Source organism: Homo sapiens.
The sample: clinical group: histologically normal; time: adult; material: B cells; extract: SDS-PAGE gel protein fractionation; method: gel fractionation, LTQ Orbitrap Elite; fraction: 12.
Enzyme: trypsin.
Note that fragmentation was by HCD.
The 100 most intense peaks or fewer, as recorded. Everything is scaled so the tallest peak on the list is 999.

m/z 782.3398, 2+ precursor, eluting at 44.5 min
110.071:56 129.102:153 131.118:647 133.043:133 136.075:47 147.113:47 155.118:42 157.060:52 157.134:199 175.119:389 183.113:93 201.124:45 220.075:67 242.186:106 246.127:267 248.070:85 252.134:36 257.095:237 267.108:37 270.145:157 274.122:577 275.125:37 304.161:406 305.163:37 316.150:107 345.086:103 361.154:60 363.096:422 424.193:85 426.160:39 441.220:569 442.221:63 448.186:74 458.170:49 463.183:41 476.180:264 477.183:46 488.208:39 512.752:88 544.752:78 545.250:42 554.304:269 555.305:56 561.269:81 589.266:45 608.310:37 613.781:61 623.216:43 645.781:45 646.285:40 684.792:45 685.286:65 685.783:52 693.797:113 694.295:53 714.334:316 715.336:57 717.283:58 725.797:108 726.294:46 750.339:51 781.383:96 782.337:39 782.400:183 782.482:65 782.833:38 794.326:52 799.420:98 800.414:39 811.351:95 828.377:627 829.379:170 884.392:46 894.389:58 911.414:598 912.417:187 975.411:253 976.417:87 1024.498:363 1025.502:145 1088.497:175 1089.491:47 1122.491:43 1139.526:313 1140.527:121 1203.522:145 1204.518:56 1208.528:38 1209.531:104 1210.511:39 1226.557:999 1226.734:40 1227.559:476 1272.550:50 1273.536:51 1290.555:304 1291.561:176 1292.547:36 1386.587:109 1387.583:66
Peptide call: LC(cam)SDLM(ox)NC(cam)LHER
ID confidence: 99%
Close rivals: none close
PTMs: carbamidomethylation on C2, oxidation on M6 and carbamidomethylation on C8
Monoisotopic mass: 1562.6640 Da
Error: +0.7 ppm
Share of listed intensity explained: 79%
Bonds covered: 11 of 11
Residues the ladder does not order: none
Explained peaks: 110.071 = Imm-H, 133.043 = Imm-C(cam), 175.119 = y1, 220.075 = int(C(cam)S-CO), 246.127 = a2, 248.070 = int(C(cam)S), 267.108 = int(HE), 274.122 = b2, 275.125 = b2+i, 304.161 = y2, 305.163 = y2+i, 316.150 = int(SDL), 345.086 = int(C(cam)SD-H2O), 361.154 = b3, 363.096 = int(C(cam)SD), 424.193 = y3-NH3, 441.220 = y3, 442.221 = y3+i, 448.186 = a4, 458.170 = b4-H2O, 463.183 = int(SDLM(ox)), 476.180 = b4, 477.183 = b4+i, 488.208 = y7^2, 512.752 = y8-CH4SO^2, 544.752 = y8^2, 545.250 = y8^2+i, 554.304 = y4, 555.305 = y4+i, 561.269 = a5, 589.266 = b5, 613.781 = y10-CH4SO^2, 645.781 = y10^2, 646.285 = y10^2+i, 693.797 = y11-CH4SO^2, 694.295 = y11-CH4SO^2+i, 714.334 = y5, 715.336 = y5+i, 717.283 = y11-NH3^2, 725.797 = y11^2, 726.294 = y11^2+i, 750.339 = parent-CH4SO^2, 782.337 = parent^2, 782.833 = parent^2+i, 811.351 = y6-NH3, 828.377 = y6, 829.379 = y6+i, 911.414 = y7-CH4SO, 912.417 = y7-CH4SO+i, 975.411 = y7, 976.417 = y7+i, 1024.498 = y8-CH4SO, 1025.502 = y8-CH4SO+i, 1088.497 = y8, 1089.491 = y8+i, 1139.526 = y9-CH4SO, 1140.527 = y9-CH4SO+i, 1203.522 = y9, 1204.518 = y9+i, 1226.557 = y10-CH4SO, 1227.559 = y10-CH4SO+i, 1272.550 = y10-H2O, 1273.536 = y10-NH3, 1290.555 = y10, 1291.561 = y10+i, 1386.587 = y11-CH4SO, 1387.583 = y11-CH4SO+i